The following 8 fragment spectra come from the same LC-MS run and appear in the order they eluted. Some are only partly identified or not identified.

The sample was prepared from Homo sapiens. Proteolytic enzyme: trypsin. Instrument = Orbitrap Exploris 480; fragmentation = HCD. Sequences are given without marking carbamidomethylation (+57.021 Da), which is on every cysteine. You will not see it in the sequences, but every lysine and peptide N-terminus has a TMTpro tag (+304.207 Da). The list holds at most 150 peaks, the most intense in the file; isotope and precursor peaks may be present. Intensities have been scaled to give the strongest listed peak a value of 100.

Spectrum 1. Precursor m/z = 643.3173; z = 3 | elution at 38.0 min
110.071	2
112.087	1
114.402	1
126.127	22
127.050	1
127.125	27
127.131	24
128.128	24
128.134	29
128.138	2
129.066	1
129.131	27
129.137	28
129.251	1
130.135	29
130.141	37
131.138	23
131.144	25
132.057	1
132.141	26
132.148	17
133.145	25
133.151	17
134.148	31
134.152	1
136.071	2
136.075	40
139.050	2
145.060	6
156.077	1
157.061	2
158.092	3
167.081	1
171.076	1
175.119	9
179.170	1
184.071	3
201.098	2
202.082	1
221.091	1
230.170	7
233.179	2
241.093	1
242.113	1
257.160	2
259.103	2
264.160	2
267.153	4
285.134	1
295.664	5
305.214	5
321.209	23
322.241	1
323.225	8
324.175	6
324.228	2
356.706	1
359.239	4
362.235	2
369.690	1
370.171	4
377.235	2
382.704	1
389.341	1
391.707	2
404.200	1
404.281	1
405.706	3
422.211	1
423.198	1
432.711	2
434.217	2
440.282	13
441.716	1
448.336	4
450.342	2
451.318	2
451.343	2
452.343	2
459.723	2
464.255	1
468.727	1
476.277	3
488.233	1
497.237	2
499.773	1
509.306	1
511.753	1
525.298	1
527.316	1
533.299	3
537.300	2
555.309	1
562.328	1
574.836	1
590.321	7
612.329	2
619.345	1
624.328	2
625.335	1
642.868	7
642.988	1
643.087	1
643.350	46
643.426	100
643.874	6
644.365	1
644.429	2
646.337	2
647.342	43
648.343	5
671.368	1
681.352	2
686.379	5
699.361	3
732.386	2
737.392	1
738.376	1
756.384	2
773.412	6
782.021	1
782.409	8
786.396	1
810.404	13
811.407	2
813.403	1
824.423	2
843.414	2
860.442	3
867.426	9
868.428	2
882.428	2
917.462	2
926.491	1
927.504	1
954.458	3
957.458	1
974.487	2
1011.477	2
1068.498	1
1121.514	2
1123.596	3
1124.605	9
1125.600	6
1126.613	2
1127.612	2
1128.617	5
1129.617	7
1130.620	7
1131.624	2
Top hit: GGGGGGFNRGGSSN[+0.9840]HFR as its M+2 isotope 30%; else GGGGGGFN[+0.9840]RGGSSNHFR as its M+2 isotope 15%; else GGGGGGFNRGGSSNHFR as its M+3 isotope 10%
A deamidated peptide is hard to tell from a heavier isotope of the unmodified one.
Observed mass: 1926.930 Da (M+2 peak)
Matched peaks, taking the likeliest candidate: imm(H) 110.071; imm(R-NH3) 112.087; reporter 126.127; reporter 127.125; reporter 127.131; reporter 128.128; reporter 128.134; reporter 128.138; reporter 129.131; reporter 129.137; reporter 130.135; reporter 130.141; reporter 131.138; reporter 131.144; reporter 132.141; reporter 132.148; reporter 133.145; reporter 133.151; reporter 134.148; reporter 134.152; y1-NH3 158.092; y1 175.119; tag ion 305.214; b1 362.235; b3 476.277; b4 533.299; a5 562.328; b5 590.321; a6 619.345; b6 647.342; b6 isotope 648.343

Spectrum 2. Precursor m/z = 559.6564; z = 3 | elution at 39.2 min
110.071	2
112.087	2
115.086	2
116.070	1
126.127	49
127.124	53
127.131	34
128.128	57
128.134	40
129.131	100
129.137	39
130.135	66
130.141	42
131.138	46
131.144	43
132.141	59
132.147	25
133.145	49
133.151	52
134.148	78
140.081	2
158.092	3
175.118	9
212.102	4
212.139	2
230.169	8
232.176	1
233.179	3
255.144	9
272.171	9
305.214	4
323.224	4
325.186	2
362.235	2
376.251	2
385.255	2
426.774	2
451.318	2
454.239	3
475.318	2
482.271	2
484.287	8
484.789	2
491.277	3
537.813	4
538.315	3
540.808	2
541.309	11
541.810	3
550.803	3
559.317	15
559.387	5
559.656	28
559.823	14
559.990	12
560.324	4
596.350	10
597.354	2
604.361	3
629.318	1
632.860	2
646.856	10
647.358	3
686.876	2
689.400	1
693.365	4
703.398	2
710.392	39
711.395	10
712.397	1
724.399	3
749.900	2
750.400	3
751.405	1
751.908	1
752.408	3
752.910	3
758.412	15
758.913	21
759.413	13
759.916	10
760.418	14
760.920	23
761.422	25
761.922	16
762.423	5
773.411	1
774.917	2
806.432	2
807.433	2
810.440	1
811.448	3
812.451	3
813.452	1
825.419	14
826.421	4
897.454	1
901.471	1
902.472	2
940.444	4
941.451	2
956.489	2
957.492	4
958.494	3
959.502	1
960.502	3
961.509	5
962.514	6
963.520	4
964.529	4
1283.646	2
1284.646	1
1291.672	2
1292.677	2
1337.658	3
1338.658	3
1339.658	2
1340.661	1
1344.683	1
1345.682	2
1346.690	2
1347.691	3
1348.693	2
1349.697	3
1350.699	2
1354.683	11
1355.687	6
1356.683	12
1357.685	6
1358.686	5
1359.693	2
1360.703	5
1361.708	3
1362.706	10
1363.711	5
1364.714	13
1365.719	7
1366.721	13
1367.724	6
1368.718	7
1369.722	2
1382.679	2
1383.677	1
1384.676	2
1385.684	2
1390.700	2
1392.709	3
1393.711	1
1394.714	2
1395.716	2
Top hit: KDDNPNLPR 99%
Calculated monoisotopic mass: 1675.9503 Da | Observed mass: 1675.947 Da | Specificity: one end was not made by the enzyme
Matched peaks: imm(R-NH3) 112.087; reporter 126.127; reporter 127.124; reporter 127.131; reporter 128.128; reporter 128.134; reporter 129.131; reporter 129.137; reporter 130.135; reporter 130.141; reporter 131.138; reporter 131.144; reporter 132.141; reporter 132.147; reporter 133.145; reporter 133.151; reporter 134.148; y1-NH3 158.092; y1 175.118; y2-NH3 255.144; y2 272.171; tag ion 305.214; internal PNL 325.186; y3 385.255; b2++ 426.774; y4-NH3 482.271; b3++ 484.287; b3++ isotope 484.789; b4++ 541.309; b4++ isotope 541.810; prec+++ 559.656; prec+++ isotope 559.990; prec+++ 2nd isotope 560.324; y5 596.350; y5 isotope 597.354; b6++ 646.856; b6++ isotope 647.358; y6-NH3 693.365; b7++ 703.398; y6 710.392; y6 isotope 711.395; y6 2nd isotope 712.397; y7 825.419; y7 isotope 826.421; y8 940.444; y8 isotope 941.451

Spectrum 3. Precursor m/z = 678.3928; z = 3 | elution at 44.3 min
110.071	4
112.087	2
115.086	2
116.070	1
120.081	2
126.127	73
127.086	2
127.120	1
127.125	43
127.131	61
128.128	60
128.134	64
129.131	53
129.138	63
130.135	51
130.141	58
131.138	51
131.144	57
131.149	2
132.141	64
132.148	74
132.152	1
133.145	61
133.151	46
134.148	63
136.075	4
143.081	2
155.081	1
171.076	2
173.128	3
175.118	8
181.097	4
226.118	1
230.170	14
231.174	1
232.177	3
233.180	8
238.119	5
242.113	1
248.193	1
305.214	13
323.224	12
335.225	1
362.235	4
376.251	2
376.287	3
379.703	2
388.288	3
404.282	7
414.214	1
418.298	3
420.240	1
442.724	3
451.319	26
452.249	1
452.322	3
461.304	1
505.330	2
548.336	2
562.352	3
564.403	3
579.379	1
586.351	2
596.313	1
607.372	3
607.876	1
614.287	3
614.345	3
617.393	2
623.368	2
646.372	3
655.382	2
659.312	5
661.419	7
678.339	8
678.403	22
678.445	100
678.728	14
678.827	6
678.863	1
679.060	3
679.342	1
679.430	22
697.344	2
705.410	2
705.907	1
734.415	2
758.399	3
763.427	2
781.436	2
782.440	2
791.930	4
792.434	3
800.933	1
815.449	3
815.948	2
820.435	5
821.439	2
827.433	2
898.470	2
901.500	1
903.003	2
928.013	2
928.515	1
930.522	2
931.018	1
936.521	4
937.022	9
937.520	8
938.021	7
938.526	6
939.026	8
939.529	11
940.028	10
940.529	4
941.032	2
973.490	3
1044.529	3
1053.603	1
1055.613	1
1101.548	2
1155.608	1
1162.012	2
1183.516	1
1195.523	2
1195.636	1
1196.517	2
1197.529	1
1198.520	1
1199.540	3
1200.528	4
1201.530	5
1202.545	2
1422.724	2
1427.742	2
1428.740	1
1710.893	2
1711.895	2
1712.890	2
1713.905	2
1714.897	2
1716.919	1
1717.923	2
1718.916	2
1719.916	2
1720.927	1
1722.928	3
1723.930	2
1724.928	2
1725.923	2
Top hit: VTAEDKGTGN[+0.9840]K 98%
Calculated monoisotopic mass: 2032.1622 Da | Observed mass: 2032.157 Da
Matched peaks: reporter 126.127; reporter 127.120; reporter 127.125; reporter 127.131; reporter 128.128; reporter 128.134; reporter 129.131; reporter 129.138; reporter 130.135; reporter 130.141; reporter 131.138; reporter 131.144; reporter 131.149; reporter 132.141; reporter 132.148; reporter 132.152; reporter 133.145; reporter 133.151; reporter 134.148; tag ion 305.214; a1 376.287; b1 404.282; y1 451.319; y1 isotope 452.322; b2 505.330; y2-H2O 548.336; y6++ 607.372; y6++ isotope 607.876; y3 623.368; b7-H2O++ 646.372; b7++ 655.382; b4 705.410; b9++ 734.415; y5-H2O 763.427; y5 781.436; y5 isotope 782.440; b10++ 791.930; b10++ isotope 792.434; y10++ 815.449; y10++ isotope 815.948; b5 820.435; b5 isotope 821.439

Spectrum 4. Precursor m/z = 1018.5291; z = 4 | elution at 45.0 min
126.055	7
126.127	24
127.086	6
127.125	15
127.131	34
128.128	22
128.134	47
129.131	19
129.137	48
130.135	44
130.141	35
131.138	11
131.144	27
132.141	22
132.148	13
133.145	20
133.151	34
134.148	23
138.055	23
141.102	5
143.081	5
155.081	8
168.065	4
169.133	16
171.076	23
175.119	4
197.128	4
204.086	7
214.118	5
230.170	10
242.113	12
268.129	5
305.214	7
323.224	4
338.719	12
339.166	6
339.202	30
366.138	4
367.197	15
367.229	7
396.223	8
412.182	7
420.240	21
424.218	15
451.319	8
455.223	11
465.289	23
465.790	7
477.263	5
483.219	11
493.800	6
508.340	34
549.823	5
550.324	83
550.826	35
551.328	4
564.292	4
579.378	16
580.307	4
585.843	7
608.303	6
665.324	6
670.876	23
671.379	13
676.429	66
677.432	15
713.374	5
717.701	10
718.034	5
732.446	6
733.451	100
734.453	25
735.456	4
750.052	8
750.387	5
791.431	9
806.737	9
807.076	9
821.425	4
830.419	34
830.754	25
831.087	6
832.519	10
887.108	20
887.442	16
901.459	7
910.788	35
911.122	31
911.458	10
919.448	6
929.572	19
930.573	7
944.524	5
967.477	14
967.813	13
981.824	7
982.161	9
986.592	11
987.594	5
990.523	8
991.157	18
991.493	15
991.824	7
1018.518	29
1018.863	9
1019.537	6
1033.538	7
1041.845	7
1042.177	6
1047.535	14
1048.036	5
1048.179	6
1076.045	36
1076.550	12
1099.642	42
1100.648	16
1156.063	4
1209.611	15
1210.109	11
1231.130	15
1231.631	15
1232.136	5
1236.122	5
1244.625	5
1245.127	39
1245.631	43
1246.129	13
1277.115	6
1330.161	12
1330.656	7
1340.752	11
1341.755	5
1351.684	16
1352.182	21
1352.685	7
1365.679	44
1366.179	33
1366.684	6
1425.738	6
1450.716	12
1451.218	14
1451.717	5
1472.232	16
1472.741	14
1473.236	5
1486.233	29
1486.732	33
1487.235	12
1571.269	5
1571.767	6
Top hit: DGSPGGKGDRGENGSPGAPGAPGHPGPP[+15.9949]GPVGPAGK 40%
Observed mass: 4070.087 Da
Matched peaks: reporter 126.127; reporter 127.125; reporter 127.131; reporter 128.128; reporter 128.134; reporter 129.131; reporter 129.137; reporter 130.135; reporter 130.141; reporter 131.138; reporter 131.144; reporter 132.141; reporter 132.148; reporter 133.145; reporter 133.151; reporter 134.148; internal GSP 242.113; internal GPP[+15.9949] 268.129; tag ion 305.214; y4++ 338.719; internal P[+15.9949]GPV 367.197; y5++ 367.229; b1 420.240; internal P[+15.9949]GPVG 424.218; y1 451.319; y7++ 465.289; y7++ isotope 465.790; b2 477.263; y8++ 493.800; y2 508.340; y9++ 550.324; y9++ isotope 550.826; y9++ 2nd isotope 551.328; b3 564.292; y3 579.378; y4 676.429; y4 isotope 677.432; y5 733.451; y5 isotope 734.453; y5 2nd isotope 735.456; y6 832.519; y7 929.572; y7 isotope 930.573; y8 986.592; y8 isotope 987.594; y9 1099.642; y9 isotope 1100.648; y25-H2O++ 1231.130; y25-H2O++ isotope 1231.631; y25-H2O++ 2nd isotope 1232.136

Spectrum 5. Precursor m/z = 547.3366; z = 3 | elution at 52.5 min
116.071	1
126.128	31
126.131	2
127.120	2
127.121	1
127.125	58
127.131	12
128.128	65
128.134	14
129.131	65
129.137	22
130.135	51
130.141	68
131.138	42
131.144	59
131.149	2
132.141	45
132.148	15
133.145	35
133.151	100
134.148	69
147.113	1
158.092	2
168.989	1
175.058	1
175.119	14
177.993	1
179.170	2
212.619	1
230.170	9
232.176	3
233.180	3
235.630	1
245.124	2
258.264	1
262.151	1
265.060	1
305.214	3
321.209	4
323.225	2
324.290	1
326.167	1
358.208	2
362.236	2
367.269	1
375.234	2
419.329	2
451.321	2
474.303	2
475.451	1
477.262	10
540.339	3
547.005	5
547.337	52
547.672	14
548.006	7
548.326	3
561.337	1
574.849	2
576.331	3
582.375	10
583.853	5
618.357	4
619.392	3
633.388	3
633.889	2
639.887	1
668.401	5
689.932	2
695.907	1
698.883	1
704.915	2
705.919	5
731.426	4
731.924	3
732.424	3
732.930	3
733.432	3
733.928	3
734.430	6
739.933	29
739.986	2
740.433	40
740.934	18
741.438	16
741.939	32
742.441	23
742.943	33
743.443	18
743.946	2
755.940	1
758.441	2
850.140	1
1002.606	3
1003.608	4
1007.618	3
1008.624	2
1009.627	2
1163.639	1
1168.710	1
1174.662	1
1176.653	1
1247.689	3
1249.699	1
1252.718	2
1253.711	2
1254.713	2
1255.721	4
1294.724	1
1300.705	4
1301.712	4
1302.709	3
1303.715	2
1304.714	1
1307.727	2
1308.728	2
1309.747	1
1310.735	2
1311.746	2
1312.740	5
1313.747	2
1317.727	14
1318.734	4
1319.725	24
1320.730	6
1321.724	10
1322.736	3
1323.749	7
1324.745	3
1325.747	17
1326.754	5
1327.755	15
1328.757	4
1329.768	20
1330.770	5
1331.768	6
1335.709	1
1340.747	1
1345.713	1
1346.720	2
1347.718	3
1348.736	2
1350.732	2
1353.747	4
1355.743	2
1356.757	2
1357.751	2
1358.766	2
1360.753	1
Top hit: unassigned
Observed mass: 1638.988 Da

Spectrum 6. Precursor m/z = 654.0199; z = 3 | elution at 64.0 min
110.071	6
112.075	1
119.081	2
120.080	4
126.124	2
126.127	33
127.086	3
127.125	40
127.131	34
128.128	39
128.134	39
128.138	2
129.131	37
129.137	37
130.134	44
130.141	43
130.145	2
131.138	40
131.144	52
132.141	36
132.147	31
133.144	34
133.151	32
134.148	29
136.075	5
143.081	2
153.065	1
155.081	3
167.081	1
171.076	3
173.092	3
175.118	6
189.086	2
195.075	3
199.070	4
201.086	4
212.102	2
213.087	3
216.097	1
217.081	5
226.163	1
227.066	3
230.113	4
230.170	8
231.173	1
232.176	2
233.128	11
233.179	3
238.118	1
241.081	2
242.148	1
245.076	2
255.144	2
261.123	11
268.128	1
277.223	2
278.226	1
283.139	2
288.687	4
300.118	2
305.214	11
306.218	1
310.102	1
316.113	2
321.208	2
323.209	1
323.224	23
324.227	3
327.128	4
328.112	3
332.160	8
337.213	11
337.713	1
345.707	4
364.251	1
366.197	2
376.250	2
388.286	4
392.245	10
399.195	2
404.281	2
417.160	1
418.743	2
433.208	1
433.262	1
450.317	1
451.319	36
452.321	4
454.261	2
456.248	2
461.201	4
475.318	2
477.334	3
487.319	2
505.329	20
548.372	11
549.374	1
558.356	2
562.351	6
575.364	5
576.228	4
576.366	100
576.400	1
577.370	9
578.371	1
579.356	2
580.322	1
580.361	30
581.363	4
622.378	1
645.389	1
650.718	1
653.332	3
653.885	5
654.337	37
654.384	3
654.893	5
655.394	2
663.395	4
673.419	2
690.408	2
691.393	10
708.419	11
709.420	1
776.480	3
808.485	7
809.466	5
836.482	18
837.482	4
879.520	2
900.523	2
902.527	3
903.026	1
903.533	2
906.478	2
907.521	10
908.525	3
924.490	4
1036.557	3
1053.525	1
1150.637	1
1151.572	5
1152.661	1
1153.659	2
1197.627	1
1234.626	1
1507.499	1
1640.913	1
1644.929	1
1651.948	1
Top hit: SLAPYAQ[+0.9840]DTQEK 99%
Calculated monoisotopic mass: 1959.0446 Da | Observed mass: 1959.038 Da
Matched peaks: reporter 126.124; reporter 126.127; reporter 127.125; reporter 127.131; reporter 128.128; reporter 128.134; reporter 128.138; reporter 129.131; reporter 129.137; reporter 130.134; reporter 130.141; reporter 130.145; reporter 131.138; reporter 131.144; reporter 132.141; reporter 132.147; reporter 133.144; reporter 133.151; reporter 134.148; imm(Y) 136.075; internal AQ[+0.9840]-CO 173.092; internal DT-CO 189.086; internal DT-H2O 199.070; internal AQ[+0.9840] 201.086; internal TQ-H2O 212.102; internal DT 217.081; y1++ 226.163; internal TQ 230.113; internal PY-CO 233.128; internal Q[+0.9840]D 245.076; internal PY 261.123; tag ion 305.214; tag ion isotope 306.218; internal AQ[+0.9840]D 316.113; internal APY 332.160; y3-H2O++ 345.707; a1 364.251; b1 392.245; internal AQ[+0.9840]DT 417.160; y1 451.319; y1 isotope 452.321; internal PYAQ[+0.9840] 461.201; a2 477.334; b2-H2O 487.319; b2 505.329; a3 548.372; a3 isotope 549.374; b3-H2O 558.356; y2-H2O 562.351; internal PYAQ[+0.9840]D 576.228; b3 576.366; b3 isotope 577.370; b3 2nd isotope 578.371; y2 580.361; y2 isotope 581.363; b4 673.419; y3-H2O 690.408; y3-NH3 691.393; y3 708.419; y3 isotope 709.420; a5 808.485; y4 809.466; b5 836.482; b5 isotope 837.482; a6 879.520; y5-H2O 906.478; b6 907.521; b6 isotope 908.525; y5 924.490; b7 1036.557; b9-H2O 1234.626

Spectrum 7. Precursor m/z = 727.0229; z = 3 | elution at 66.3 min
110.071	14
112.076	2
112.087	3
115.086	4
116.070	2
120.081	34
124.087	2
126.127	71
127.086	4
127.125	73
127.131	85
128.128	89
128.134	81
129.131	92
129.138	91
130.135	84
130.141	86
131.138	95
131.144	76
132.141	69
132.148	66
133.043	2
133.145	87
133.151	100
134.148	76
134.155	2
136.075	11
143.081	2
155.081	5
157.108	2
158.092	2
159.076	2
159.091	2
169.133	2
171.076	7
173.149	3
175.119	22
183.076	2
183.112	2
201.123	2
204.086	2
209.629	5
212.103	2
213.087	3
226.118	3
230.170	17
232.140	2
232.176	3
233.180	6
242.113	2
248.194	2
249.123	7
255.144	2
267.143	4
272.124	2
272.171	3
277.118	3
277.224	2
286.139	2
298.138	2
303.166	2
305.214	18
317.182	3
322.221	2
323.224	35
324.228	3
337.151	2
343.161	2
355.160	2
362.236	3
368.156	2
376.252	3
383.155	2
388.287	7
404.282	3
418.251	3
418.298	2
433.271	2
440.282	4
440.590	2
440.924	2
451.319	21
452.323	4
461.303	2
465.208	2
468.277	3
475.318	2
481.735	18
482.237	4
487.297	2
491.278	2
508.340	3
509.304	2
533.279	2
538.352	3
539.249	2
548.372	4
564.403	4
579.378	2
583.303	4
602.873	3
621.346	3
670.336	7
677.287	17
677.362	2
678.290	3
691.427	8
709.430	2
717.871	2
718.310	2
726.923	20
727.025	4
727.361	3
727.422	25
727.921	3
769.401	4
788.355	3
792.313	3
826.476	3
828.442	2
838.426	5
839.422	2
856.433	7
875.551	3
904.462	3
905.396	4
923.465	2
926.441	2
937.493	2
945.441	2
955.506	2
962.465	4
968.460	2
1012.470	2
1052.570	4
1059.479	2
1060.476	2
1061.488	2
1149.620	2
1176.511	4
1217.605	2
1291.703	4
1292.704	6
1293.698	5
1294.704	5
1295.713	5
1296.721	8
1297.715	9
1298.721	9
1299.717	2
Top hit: YDSVSVFN[+0.9840]GAVSDDSRR 90%
Calculated monoisotopic mass: 2178.0514 Da | Observed mass: 2178.047 Da
Matched peaks: imm(R-NH3) 112.087; imm(F) 120.081; reporter 126.127; reporter 127.125; reporter 127.131; reporter 128.128; reporter 128.134; reporter 129.131; reporter 129.138; reporter 130.135; reporter 130.141; reporter 131.138; reporter 131.144; reporter 132.141; reporter 132.148; reporter 133.145; reporter 133.151; reporter 134.148; reporter 134.155; imm(Y) 136.075; y1-H2O 157.108; y1-NH3 158.092; y1 175.119; y3++ 209.629; y4++ 267.143; tag ion 305.214; internal N[+0.9840]GAV 343.161; y3 418.251; a1 440.282; b1 468.277; y9++ 481.735; y9++ isotope 482.237; y4 533.279; y10++ 539.249; b2 583.303; b3 670.336; y6-NH3 718.310; prec+++ 727.025; prec+++ isotope 727.361; b4 769.401; a5 828.442; b5-H2O 838.426; b5-H2O isotope 839.422; b5 856.433; b6-H2O 937.493; y9-NH3 945.441; b6 955.506; y9 962.465; y10-H2O 1059.479; y10-H2O isotope 1060.476; y10-H2O 2nd isotope 1061.488; b8 1217.605

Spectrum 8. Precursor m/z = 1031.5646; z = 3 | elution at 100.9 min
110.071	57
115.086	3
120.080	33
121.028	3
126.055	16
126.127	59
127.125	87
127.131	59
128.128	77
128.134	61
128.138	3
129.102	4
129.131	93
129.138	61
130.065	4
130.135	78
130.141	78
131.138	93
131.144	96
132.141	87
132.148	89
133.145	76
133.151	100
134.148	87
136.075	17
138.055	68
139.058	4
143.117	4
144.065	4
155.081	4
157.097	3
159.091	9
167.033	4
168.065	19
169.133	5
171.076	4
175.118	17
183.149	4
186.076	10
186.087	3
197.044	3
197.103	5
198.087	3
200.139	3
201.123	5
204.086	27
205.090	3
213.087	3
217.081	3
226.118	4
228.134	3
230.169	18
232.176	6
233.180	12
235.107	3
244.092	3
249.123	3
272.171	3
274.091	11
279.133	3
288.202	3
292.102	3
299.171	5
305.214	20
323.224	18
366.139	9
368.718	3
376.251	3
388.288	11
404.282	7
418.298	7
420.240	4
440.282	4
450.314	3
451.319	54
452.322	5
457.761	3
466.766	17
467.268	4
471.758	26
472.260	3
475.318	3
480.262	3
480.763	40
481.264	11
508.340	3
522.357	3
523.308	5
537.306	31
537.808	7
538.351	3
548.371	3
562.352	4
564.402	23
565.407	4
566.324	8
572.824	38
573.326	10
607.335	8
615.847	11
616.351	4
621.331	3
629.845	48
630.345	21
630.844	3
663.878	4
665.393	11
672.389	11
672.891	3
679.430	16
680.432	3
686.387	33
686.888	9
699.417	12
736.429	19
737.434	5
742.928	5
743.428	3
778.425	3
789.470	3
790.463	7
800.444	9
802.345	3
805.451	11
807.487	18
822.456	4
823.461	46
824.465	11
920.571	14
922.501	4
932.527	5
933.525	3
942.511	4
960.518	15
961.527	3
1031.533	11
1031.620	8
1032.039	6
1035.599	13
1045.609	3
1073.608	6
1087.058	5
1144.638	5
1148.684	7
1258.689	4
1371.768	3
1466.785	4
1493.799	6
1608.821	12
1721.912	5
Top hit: NFVASHIANILN[+0.9840]SEELDIQDLK 99%
Calculated monoisotopic mass: 3091.6687 Da | Observed mass: 3091.672 Da
Matched peaks: imm(H) 110.071; imm(F) 120.080; reporter 126.127; reporter 127.125; reporter 127.131; reporter 128.128; reporter 128.134; reporter 128.138; reporter 129.131; reporter 129.138; reporter 130.135; reporter 130.141; reporter 131.138; reporter 131.144; reporter 132.141; reporter 132.148; reporter 133.145; reporter 133.151; reporter 134.148; internal AN 186.087; internal NI-CO 200.139; internal SE 217.081; internal NI 228.134; internal QD 244.092; internal IAN 299.171; tag ion 305.214; y1 451.319; y1 isotope 452.322; b6-H2O++ 471.758; b6-H2O++ isotope 472.260; b6++ 480.763; b6++ isotope 481.264; b7++ 537.306; b7++ isotope 537.808; y2 564.402; y2 isotope 565.407; b2 566.324; b8++ 572.824; b8++ isotope 573.326; b9-NH3++ 621.331; b9++ 629.845; b9++ isotope 630.345; b9++ 2nd isotope 630.844; b3 665.393; y3 679.430; y3 isotope 680.432; b10++ 686.387; b10++ isotope 686.888; b4 736.429; b4 isotope 737.434; b11++ 742.928; b11++ isotope 743.428; y4-H2O 789.470; y4-NH3 790.463; b12++ 800.444; b5-H2O 805.451; y4 807.487; b5 823.461; b5 isotope 824.465; y5 920.571; a6 932.527; a6 isotope 933.525; b6-H2O 942.511; b6 960.518; b6 isotope 961.527; y6 1035.599; a7 1045.609; b7 1073.608; b17++ 1087.058; b8 1144.638; y7 1148.684; b9 1258.689; b10 1371.768; y10 1493.799; y11 1608.821; y12 1721.912